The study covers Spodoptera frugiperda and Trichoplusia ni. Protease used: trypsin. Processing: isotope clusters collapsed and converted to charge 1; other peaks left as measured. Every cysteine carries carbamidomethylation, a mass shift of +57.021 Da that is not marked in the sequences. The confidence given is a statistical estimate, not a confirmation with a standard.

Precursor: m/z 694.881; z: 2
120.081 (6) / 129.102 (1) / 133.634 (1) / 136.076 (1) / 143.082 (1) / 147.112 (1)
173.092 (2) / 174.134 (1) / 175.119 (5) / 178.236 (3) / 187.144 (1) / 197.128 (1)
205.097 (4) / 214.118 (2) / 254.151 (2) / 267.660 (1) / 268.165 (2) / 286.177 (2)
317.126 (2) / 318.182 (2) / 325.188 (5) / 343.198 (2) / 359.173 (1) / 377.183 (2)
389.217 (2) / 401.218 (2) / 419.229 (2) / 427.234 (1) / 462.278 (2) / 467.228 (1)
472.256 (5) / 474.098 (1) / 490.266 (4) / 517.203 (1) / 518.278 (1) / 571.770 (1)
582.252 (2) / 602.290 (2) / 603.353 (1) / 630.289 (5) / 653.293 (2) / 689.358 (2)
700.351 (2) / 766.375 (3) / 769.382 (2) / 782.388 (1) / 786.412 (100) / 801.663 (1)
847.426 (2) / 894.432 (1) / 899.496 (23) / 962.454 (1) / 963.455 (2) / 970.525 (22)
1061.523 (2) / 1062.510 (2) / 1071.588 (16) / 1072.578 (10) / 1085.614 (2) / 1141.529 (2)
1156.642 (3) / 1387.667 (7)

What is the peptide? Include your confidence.
FGLTALPNLGTER
How sure: secure, 99%

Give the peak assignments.
786.412 (y7); 899.496 (y8); 970.525 (y9); 1071.588 (y10); 120.081 (Imm-F); 175.119 (y1); 325.188 (LPN internal); 472.256 (b5-H2O); 490.266 (b5); 205.097 (b2); 268.165 (LTA-H2O internal); 689.358 (y6); 318.182 (b3); 343.198 (GLTA internal); 286.177 (LTA internal); 769.382 (y7-NH3); 173.092 (TA internal); 419.229 (b4); 401.218 (b4-H2O); 603.353 (b6)

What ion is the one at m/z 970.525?
The peak at m/z 970.525 comes from y9, that is, the last 9 residues (ALPNLGTER), charge 1+.

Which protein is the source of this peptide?
DNA repair endonuclease XPF (LOC113497252, A0A7E5VW12, Trichoplusia ni), residues 89 to 101.

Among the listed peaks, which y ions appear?
y1, y6, y7, y8, y9 and y10.

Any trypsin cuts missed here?
There are none.